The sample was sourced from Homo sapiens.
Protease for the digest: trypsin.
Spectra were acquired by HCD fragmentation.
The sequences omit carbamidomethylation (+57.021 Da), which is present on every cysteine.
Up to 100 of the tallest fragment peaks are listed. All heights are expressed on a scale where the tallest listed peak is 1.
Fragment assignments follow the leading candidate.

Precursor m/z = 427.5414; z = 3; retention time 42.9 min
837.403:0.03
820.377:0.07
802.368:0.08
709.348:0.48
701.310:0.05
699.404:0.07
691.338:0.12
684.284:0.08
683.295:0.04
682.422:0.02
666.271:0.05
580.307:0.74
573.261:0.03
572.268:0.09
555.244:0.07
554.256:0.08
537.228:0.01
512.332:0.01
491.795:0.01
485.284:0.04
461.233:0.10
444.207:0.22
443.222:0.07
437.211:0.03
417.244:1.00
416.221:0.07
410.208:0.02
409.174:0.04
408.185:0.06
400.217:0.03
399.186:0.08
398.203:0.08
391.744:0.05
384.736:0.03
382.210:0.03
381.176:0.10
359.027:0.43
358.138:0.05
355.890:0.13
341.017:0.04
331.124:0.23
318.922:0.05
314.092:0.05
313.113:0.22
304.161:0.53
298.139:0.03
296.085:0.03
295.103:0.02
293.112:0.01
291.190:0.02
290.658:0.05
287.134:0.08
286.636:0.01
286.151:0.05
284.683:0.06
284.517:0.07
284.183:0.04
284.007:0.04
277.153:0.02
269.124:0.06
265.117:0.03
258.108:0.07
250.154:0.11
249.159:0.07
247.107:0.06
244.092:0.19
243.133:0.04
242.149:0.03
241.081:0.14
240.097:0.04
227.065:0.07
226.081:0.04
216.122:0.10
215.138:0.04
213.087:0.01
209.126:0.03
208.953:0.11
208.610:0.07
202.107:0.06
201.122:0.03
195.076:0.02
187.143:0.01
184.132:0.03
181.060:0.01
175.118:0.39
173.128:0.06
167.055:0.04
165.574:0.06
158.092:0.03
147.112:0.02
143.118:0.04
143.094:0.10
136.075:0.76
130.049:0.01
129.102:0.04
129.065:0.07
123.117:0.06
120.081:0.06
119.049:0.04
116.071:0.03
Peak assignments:
| m/z | ion |
|---|---|
| 175.118 | y1+ |
| 304.161 | y2+ |
| 417.244 | y3+ |
| 209.126 | y3++ |
| 580.307 | y4+ |
| 290.658 | y4++ |
| 709.348 | y5+ |
| 837.403 | y6+ |
| 244.092 | b2+ |
| 331.124 | b3+ |
| 444.207 | b4+ |
| 572.268 | b5+ |
| 701.310 | b6+ |
| 158.092 | y1-NH3+ |
| 286.151 | y2-H2O+ |
| 287.134 | y2-NH3+ |
| 400.217 | y3-NH3+ |
| 691.338 | y5-H2O+ |
| 820.377 | y6-NH3+ |
| 226.081 | b2-H2O+ |
| 227.065 | b2-NH3+ |
| 313.113 | b3-H2O+ |
| 554.256 | b5-H2O+ |
| 555.244 | b5-NH3+ |
| 683.295 | b6-H2O+ |
| 684.284 | b6-NH3+ |
| 173.128 | internal SL-CO |
| 201.122 | internal SL |
| 215.138 | internal LE-CO |
| 240.097 | internal QE-H2O |
| 242.149 | internal LQ |
| 243.133 | internal LE |
| 249.159 | internal YL-CO |
| 258.108 | internal QE |
| 265.117 | internal EY-CO |
| 277.153 | internal YL |
| 293.112 | internal EY |
| 136.075 | Imm-Y |
Proposed sequence: QDSLQEYLER, confident, 99%
Theoretical neutral mass: 1279.6044 Da; Mass error: -1.6 ppm; Protein: Thioredoxin domain-containing protein 3 (NME8, Q8N427); Residues: 271-280; Taxon: Homo sapiens; Observed mass: 1279.602 Da; Order not fixed by the main ion series: Q1-D2